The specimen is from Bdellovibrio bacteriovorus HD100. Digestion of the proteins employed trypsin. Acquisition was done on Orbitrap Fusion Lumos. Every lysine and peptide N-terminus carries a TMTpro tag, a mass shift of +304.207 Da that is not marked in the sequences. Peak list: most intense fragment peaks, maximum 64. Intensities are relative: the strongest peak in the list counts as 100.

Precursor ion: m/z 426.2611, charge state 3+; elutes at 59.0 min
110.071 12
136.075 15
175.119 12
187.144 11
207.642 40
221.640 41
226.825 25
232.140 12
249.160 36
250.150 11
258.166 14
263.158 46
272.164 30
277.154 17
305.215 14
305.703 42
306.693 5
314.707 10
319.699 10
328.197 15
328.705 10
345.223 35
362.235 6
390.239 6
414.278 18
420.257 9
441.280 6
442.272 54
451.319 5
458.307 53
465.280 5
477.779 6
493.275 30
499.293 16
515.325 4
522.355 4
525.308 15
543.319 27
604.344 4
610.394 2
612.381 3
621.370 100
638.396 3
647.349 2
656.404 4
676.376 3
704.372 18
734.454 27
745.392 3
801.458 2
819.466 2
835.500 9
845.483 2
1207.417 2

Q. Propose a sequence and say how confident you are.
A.
  HTLYLLGR, almost certain

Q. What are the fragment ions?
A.
110.071 imm H
136.075 imm Y
175.119 y1
221.640 b1++
232.140 y2
249.160 internal LY-CO
263.158 b2-H2O++
272.164 b2++
277.154 internal LY
305.215 tag ion
319.699 b3-H2O++
328.197 y3-NH3
328.705 b3++
345.223 y3
390.239 internal LYL
414.278 a1
420.257 parent-H2O+++
441.280 y4-NH3
442.272 b1
458.307 y4
515.325 a2
525.308 b2-H2O
543.319 b2
604.344 y5-NH3
621.370 y5
638.396 b3-H2O
656.404 b3
734.454 y6
801.458 b4-H2O
819.466 b4
835.500 y7